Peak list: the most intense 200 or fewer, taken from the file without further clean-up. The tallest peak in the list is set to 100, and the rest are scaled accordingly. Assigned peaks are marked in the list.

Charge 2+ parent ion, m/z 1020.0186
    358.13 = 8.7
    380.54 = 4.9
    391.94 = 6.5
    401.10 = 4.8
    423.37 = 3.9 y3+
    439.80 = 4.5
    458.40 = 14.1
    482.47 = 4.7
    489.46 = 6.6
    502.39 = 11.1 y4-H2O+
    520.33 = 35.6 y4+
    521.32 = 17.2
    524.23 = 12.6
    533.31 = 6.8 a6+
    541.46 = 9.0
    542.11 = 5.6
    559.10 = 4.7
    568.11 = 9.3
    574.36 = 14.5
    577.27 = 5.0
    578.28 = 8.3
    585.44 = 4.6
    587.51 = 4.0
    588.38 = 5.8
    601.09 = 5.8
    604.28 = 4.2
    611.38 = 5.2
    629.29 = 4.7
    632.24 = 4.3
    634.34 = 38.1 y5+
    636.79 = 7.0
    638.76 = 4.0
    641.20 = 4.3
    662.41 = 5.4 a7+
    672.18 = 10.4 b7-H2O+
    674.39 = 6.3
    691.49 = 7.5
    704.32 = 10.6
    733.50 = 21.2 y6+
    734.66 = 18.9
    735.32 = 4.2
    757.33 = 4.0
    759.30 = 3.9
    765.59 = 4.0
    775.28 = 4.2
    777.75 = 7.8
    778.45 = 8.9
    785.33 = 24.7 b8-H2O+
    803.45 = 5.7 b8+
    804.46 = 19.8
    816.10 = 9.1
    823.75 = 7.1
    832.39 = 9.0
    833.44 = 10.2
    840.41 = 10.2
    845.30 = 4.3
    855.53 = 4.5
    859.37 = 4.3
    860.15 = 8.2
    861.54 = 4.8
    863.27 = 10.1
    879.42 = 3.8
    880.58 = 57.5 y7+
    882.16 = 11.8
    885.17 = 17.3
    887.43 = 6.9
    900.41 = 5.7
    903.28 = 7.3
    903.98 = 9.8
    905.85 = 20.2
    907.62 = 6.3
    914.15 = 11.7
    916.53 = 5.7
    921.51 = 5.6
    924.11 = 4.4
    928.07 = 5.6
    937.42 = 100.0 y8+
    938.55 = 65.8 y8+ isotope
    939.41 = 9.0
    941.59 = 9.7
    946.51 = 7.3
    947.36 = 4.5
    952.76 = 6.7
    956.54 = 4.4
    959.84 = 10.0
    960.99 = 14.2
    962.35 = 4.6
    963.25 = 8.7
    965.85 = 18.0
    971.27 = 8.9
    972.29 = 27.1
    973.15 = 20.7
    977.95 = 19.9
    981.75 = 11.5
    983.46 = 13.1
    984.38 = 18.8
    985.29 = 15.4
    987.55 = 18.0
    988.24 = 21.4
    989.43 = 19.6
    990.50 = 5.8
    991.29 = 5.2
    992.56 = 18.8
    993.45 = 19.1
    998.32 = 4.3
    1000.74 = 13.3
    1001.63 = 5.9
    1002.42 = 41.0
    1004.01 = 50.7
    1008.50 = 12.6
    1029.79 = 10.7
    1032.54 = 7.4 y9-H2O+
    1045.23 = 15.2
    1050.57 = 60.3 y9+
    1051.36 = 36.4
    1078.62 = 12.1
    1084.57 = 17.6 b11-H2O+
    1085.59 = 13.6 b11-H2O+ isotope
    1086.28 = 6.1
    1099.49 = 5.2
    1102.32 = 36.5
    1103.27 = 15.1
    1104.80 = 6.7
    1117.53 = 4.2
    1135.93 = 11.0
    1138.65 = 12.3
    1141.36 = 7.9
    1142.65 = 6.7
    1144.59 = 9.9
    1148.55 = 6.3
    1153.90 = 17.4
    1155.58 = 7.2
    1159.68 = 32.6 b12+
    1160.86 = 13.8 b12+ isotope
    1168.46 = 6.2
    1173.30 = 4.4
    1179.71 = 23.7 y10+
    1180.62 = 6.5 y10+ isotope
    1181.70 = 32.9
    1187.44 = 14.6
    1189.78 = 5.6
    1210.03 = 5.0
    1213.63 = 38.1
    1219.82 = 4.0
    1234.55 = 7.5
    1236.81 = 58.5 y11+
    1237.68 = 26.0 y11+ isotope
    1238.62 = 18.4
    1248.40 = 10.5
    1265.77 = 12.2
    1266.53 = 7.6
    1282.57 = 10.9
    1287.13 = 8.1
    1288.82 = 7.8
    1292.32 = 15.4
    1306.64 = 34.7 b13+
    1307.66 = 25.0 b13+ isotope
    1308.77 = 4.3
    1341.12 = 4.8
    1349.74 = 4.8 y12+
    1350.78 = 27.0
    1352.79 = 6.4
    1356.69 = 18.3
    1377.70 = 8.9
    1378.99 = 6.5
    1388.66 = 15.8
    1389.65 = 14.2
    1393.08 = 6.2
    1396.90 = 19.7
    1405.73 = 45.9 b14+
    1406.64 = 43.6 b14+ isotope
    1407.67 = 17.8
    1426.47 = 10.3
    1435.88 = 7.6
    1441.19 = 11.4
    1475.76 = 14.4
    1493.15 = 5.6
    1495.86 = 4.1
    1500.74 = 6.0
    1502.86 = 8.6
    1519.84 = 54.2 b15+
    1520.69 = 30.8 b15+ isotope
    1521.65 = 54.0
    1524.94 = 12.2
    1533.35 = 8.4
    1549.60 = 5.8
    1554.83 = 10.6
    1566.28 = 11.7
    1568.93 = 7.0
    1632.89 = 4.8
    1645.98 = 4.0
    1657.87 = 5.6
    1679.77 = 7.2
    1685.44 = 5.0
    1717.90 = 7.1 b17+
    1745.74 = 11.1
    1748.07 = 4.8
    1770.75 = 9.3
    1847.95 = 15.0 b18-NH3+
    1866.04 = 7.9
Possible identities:
#1 SALAMSELGEIGFVNPTFR (confident)
Modified residues: none | Molecular formula: C91H143N23O28S | Calculated mass: 2038.0194 Da | Matched intensity: 34% | Backbone bonds with an ion: 11 of 18 | Source protein: Uncharacterized protein (KP509_22G046700, A0A8T2S7F2) | Location: 113-131 | Protein's organism: Ceratopteris richardii | Precursor neutral mass: 2038.023 Da

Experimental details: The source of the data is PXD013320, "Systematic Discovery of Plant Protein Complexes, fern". The specimen is from Ceratopteris richardii. Conditions of this sample: run type: fraction series; material: frond extract; extract: native extract, size exclusion chromatography. Peptides were generated by digestion with trypsin. MS instrument: Orbitrap Fusion. The fragment scans are low resolution (about ±0.5 m/z).